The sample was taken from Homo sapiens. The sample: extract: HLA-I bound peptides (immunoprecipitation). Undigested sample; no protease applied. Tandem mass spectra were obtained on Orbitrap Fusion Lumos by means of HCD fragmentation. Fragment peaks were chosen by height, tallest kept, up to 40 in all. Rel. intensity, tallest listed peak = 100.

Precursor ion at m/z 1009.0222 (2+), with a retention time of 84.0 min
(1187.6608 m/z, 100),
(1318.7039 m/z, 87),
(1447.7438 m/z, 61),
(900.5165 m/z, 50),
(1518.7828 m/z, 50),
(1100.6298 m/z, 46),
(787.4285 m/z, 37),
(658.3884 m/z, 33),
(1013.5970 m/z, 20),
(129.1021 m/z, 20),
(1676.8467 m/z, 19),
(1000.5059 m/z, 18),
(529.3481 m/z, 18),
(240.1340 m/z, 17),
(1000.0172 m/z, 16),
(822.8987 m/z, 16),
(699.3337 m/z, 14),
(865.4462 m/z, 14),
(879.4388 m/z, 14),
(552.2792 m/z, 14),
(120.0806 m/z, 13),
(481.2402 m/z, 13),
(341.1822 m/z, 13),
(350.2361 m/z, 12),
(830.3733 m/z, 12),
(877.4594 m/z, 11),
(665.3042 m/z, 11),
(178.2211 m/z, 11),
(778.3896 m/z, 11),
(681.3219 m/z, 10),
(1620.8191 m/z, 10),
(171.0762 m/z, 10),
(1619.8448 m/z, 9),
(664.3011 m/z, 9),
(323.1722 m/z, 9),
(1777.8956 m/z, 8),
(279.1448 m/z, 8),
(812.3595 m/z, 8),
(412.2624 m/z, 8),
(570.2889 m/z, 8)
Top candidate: [Gln->pyro-Glu]-QKTGTAEMSSILEERILGA (high, 99%)
Molecular formula: C85H145N23O31S; Calculated monoisotopic mass: 2016.0198 Da; Matched intensity: 83%; Organism: Homo sapiens
Identified fragments:
240.1340 → b2
323.1722 → b3-H2O
341.1822 → b3
481.2402 → b5-H2O
529.3481 → y5
552.2792 → b6-H2O
570.2889 → b6
658.3884 → y6
681.3219 → b7-H2O
699.3337 → b7
787.4285 → y7
812.3595 → b8-H2O
822.8987 → b15^2
830.3733 → b8
879.4388 → b16^2
900.5165 → y8
1000.0172 → prec-H2O^2
1000.5059 → prec-NH3^2
1013.5970 → y9
1100.6298 → y10
1187.6608 → y11
1318.7039 → y12
1447.7438 → y13
1518.7828 → y14
1619.8448 → y15
1676.8467 → y16
1777.8956 → y17